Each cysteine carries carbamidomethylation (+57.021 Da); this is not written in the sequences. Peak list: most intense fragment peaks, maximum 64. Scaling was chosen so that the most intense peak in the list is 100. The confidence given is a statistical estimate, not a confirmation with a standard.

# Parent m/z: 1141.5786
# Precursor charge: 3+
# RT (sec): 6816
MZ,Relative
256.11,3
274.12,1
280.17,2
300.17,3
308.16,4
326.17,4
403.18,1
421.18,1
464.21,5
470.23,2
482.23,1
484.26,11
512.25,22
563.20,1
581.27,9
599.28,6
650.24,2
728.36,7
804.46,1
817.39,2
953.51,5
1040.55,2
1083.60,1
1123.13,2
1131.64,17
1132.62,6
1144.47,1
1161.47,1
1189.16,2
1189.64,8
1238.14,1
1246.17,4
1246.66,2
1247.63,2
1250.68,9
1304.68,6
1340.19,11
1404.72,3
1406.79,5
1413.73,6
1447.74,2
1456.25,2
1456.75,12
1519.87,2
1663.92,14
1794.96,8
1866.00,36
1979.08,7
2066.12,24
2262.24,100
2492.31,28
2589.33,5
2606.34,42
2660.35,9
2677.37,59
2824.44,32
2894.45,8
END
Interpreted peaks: 953.51 = y9+, 1040.55 = y10+, 1250.68 = y12+, 1406.79 = y13+, 1519.87 = y14+, 1663.92 = y16+, 1794.96 = y17+, 1866.00 = y18+, 1979.08 = y19+, 2066.12 = y20+, 2262.24 = y22+, 1131.64 = y22++, 1246.17 = y24++, 2606.34 = y25+, 2677.37 = y26+, 2824.44 = y27+, 1456.25 = y28++, 326.17 = b3+, 512.25 = b4+, 599.28 = b5+, 817.39 = b7+, 1161.47 = b10+, 2589.33 = y25-NH3+, 2660.35 = y26-NH3+, 2894.45 = y28-NH3+, 1447.74 = y28-NH3++, 308.16 = b3-H2O+, 581.27 = b5-H2O+, 1144.47 = b10-NH3+, 484.26 = a4+, 256.11 = int WS-H2O, 274.12 = int WS, 300.17 = int LW
Likeliest peptide: [-17.0265]-QTLWSFADNDPVSIAMGSLRPLSPQPSAAVQR [99%]
Formula: C151H236N42O47S | Precursor error: +1.5 ppm | Share of listed intensity explained: 80% | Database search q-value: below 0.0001 | Protein match: N-acetyltransferase domain-containing protein (SMACR_02751, A0A8S8ZFQ5) | Residues: 33-64 | Species: Sordaria macrospora | Measured neutral mass: 3421.714 Da

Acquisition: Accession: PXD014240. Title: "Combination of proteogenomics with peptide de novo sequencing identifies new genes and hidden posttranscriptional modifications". The sample derives from Sordaria macrospora. Digestion of the proteins employed trypsin.